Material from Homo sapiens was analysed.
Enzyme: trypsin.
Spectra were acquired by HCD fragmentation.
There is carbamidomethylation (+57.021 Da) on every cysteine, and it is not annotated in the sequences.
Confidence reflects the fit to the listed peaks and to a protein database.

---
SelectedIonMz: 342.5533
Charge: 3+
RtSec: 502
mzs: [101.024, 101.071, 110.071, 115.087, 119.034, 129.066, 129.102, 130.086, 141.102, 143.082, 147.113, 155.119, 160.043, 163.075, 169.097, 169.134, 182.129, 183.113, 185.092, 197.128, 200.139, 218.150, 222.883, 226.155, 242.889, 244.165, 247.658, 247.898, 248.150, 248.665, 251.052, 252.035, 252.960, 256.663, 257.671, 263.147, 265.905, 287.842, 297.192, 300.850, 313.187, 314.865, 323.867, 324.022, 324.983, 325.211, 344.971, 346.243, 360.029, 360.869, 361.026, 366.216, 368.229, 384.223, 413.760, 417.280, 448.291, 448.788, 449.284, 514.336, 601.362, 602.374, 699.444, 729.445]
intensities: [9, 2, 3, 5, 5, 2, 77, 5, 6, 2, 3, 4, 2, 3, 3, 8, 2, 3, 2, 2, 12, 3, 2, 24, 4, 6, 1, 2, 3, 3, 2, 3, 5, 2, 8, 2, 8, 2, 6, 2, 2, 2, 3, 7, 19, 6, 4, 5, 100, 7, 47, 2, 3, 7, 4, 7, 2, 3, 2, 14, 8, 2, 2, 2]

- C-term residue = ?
  Lysine (K).

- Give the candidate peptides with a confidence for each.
  1. KAPKSPAKAK - 99%

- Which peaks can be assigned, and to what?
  [(147.113, "y1"), (218.150, "y2"), (346.243, "y3"), (417.280, "y4"), (514.336, "y5"), (257.671, "y5^2+"), (601.362, "y6"), (413.760, "y8^2+"), (449.284, "y9^2+"), (200.139, "b2"), (297.192, "b3"), (256.663, "b5^2+"), (129.102, "y1-H2O"), (130.086, "y1-NH3"), (182.129, "b2-H2O"), (183.113, "b2-NH3"), (247.658, "b5-H2O^2+"), (248.150, "b5-NH3^2+")]

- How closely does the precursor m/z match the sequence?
  Calculated m/z: 342.5537; error: -1.2 ppm.

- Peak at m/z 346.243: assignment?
  m/z: 346.243 | Ion: y3 | Description: the last 3 residues (KAK), charge 1+